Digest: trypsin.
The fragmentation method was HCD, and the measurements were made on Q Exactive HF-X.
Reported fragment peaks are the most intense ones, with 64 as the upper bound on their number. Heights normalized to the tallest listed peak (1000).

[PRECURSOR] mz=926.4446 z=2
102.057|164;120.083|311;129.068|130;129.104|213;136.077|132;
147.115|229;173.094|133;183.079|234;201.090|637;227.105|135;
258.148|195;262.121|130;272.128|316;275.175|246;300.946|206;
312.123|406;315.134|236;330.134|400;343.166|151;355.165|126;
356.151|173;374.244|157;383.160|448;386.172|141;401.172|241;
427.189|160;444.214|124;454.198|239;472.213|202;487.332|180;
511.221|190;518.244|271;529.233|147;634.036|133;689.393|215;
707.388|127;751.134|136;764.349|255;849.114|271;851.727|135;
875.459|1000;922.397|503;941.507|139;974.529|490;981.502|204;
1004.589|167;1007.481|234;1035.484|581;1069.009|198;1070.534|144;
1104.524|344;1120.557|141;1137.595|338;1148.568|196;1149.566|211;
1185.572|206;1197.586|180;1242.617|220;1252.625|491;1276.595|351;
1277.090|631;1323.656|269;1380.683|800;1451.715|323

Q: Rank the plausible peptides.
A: EAEAAGADYVGESDLVQK - 99%

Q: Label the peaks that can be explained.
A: 102.057 is a1; 129.068 is AG internal; 129.104 is y1-H2O; 136.077 is Imm-Y; 147.115 is y1; 173.094 is a2; 183.079 is b2-H2O; 201.090 is b2; 258.148 is y2-NH3; 272.128 is AEA internal; 275.175 is y2; 312.123 is b3-H2O; 315.134 is AGAD internal; 330.134 is b3; 343.166 is AEAA internal; 374.244 is y3; 383.160 is b4-H2O; 401.172 is b4; 444.214 is a5; 454.198 is b5-H2O; 472.213 is b5; 487.332 is y4; 511.221 is b6-H2O; 529.233 is b6; 689.393 is y6; 875.459 is y8; 974.529 is y9; 1137.595 is y10; 1252.625 is y11; 1323.656 is y12; 1380.683 is y13; 1451.715 is y14

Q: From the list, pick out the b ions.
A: b2, b3, b4, b5 and b6.